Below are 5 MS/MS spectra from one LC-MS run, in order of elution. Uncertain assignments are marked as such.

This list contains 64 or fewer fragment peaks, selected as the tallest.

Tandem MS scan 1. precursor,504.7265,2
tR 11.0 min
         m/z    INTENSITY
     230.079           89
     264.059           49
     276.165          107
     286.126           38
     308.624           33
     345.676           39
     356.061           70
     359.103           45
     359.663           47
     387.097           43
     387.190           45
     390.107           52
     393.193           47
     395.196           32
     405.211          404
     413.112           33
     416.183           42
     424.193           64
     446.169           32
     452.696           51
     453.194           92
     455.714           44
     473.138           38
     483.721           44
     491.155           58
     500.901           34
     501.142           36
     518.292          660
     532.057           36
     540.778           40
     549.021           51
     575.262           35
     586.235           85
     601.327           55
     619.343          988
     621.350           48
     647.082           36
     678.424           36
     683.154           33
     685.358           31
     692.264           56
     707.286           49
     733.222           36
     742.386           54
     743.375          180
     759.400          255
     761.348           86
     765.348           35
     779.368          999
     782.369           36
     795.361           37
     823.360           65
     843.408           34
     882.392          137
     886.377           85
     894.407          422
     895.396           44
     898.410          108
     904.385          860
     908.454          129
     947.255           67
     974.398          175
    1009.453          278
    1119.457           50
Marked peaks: 276.17 -> y2 | 405.21 -> y3 | 518.29 -> y4 | 619.34 -> y5 | 779.37 -> y6 | 894.41 -> y7 | 230.08 -> b2 | 390.11 -> b3 | 491.16 -> b4 | 601.33 -> y5-H2O | 761.35 -> y6-H2O | 473.14 -> b4-H2O | 586.24 -> b5-H2O
Shortlist:
* NDC[+57.0215]TIETR, 99%
Precursor mass error: +4.2 ppm

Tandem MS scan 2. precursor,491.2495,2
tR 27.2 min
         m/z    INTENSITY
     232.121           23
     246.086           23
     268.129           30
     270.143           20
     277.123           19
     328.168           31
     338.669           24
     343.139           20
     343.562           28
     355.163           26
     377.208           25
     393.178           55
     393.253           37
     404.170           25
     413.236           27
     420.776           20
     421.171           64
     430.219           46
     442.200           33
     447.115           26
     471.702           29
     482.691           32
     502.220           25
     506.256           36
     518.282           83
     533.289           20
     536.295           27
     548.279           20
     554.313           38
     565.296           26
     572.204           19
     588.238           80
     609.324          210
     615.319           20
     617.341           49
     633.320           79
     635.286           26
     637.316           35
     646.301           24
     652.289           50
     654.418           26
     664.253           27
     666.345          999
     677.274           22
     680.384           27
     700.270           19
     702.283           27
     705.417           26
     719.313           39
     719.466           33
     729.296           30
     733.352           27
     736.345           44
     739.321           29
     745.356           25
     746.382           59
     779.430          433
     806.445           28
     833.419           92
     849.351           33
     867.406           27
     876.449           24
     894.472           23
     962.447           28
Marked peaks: 393.25 -> y3 | 609.32 -> y5 | 666.35 -> y6 | 779.43 -> y7 | 876.45 -> y8-H2O | 355.16 -> b4-H2O | 421.17 -> internal GSEF
Shortlist:
* SDLGSEFVK, 99%
Precursor mass error: +3.0 ppm

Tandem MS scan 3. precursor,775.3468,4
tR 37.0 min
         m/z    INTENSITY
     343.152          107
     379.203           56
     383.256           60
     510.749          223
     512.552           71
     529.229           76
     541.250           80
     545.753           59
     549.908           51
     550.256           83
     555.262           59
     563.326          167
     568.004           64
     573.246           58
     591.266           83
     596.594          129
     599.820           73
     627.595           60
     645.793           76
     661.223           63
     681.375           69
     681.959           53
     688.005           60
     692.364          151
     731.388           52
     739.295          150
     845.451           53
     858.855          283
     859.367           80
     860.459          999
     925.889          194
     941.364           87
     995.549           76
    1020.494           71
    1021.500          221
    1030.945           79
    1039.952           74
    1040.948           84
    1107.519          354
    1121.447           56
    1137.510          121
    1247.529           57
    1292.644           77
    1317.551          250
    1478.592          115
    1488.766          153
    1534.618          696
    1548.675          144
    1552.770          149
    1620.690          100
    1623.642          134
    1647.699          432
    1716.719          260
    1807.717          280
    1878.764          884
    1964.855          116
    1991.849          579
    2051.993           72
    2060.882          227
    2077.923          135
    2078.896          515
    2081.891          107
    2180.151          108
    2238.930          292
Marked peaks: 379.20 -> y3 | 563.33 -> y5 | 692.36 -> y6 | 860.46 -> y8 | 1020.49 -> y9 | 510.75 -> y9++ | 1107.52 -> y10 | 529.23 -> b4 | 573.25 -> b9++ | 1317.55 -> b11 | 739.30 -> b12++ | 1534.62 -> b13 | 1647.70 -> b14 | 549.91 -> b14+++ | 1807.72 -> b15 | 1878.76 -> b16 | 1991.85 -> b17 | 2078.90 -> b18 | 1039.95 -> b18++ | 2238.93 -> b19 | 545.75 -> y10-NH3++ | 2060.88 -> b18-H2O | 1030.95 -> b18-H2O++
Shortlist:
* RDEQGRENC[+57.0215]TAC[+57.0215]GLC[+57.0215]ALSC[+57.0215]PAEAITMK, 99%
Precursor mass error: +2.4 ppm

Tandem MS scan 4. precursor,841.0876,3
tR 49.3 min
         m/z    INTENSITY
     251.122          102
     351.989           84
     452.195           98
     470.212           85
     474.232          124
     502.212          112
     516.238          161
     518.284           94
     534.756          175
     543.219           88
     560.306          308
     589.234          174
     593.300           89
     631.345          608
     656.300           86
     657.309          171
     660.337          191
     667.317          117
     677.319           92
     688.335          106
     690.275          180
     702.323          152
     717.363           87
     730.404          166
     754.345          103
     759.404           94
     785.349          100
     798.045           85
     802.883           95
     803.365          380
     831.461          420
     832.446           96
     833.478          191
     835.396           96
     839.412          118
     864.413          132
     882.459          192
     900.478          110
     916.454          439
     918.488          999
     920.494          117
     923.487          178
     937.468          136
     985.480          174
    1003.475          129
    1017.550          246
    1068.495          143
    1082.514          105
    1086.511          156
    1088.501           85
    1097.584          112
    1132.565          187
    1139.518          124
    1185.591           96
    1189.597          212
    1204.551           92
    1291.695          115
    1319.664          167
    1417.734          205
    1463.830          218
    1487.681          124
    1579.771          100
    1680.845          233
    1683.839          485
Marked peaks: 560.31 -> y5 | 631.35 -> y6 | 730.40 -> y7 | 831.46 -> y8 | 918.49 -> y9 | 1017.55 -> y10 | 1132.57 -> y11 | 1189.60 -> y12 | 1417.73 -> y14 | 803.37 -> b7 | 916.45 -> b8 | 1003.48 -> b9 | 900.48 -> y9-H2O | 656.30 -> b6-H2O | 785.35 -> b7-H2O | 985.48 -> b9-H2O | 1086.51 -> b10-H2O | 1185.59 -> b11-H2O | 835.40 -> p-NH3+++
Shortlist:
* ITGESWELSTVEGDVSTVANGELK, 99%
Precursor mass error: +7.1 ppm

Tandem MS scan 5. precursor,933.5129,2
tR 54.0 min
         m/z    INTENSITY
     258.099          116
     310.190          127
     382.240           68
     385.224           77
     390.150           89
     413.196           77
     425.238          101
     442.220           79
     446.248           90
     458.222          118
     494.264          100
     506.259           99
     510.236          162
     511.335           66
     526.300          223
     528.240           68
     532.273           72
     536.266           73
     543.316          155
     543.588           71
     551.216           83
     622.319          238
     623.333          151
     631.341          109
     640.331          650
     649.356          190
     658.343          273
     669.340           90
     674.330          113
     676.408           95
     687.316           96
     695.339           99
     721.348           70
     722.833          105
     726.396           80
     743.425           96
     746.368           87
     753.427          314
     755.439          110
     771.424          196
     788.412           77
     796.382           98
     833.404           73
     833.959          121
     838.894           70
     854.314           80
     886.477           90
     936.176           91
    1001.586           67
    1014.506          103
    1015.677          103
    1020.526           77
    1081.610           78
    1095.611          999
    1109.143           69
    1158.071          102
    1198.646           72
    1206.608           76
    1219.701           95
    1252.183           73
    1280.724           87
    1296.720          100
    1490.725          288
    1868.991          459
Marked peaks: 1095.61 -> y9 | 458.22 -> b4 | 658.34 -> b6 | 771.42 -> b7 | 640.33 -> b6-H2O | 753.43 -> b7-H2O | 743.43 -> a7
Shortlist:
* LSQELSIPIVIYAEYK, 60%

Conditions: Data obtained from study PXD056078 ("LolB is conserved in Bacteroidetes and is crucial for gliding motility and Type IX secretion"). Taxonomy: Flavobacterium johnsoniae. The enzyme used for digestion was trypsin. Spectrometer: timsTOF Pro.